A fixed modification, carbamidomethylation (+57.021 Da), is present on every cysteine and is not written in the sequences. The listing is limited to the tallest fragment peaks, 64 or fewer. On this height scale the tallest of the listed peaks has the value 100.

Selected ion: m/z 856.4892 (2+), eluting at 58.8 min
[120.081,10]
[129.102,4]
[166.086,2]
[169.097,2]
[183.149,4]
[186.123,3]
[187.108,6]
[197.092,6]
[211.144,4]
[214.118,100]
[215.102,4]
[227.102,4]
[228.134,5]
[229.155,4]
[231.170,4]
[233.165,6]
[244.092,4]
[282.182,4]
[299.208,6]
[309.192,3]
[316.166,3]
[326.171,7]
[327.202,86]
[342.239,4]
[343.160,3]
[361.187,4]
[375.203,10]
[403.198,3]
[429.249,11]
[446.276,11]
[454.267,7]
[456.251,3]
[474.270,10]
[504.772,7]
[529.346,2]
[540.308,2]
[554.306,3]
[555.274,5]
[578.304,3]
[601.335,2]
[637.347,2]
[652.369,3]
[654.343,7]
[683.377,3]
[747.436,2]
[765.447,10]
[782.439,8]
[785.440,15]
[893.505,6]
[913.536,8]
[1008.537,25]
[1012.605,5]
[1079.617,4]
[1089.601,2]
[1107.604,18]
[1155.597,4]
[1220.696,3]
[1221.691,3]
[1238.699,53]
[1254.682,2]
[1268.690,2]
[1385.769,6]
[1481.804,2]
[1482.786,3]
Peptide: VNLFPEVKPTIQDVL (99%)
Molecular formula: C80H130N18O23 | Monoisotopic mass: 1710.9556 Da | Mass error: +4.8 ppm | Cleavages seen: 7 of 14 | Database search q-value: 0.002 | Measured neutral mass: 1710.964 Da | Order not shown by the fragments: V1-N2, P5-E6, P9-D13, V14-L15
Ions assigned: {"y2": 231.170, "y7": 785.440, "y8": 913.536, "y9": 1012.605, "y12": 1385.769, "b2": 214.118, "b3": 327.202, "b4": 474.270, "b13": 1481.804, "y4-H2O": 456.251, "b2-NH3": 197.092, "b3-H2O": 309.192, "b11-H2O": 1220.696, "b11-NH3": 1221.691, "a2": 186.123, "a3": 299.208, "a4": 446.276, "DV-CO internal": 187.108, "DV internal": 215.102, "PE internal": 227.102, "NL internal": 228.134, "QD internal": 244.092, "PEV internal": 326.171, "QDV internal": 343.160, "NLF internal": 375.203, "PEVK internal": 454.267, "PTIQD internal": 555.274, "PEVKPT internal": 652.369, "PTIQDV internal": 654.343, "F immonium": 120.081}

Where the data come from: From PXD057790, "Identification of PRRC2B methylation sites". The sample is from Homo sapiens. Anti-HA immunoprecipitation from HEK 293T cells; S-trap digestion with chymotrypsin, reduction and alkylation, Oasis HLB cleanup; nanoAcquity nanoLC on Q Exactive Plus, DDA Top10; Proteome Discoverer search for arginine methylation. Proteins were subjected to digestion with chymotrypsin. The fragmentation method was HCD.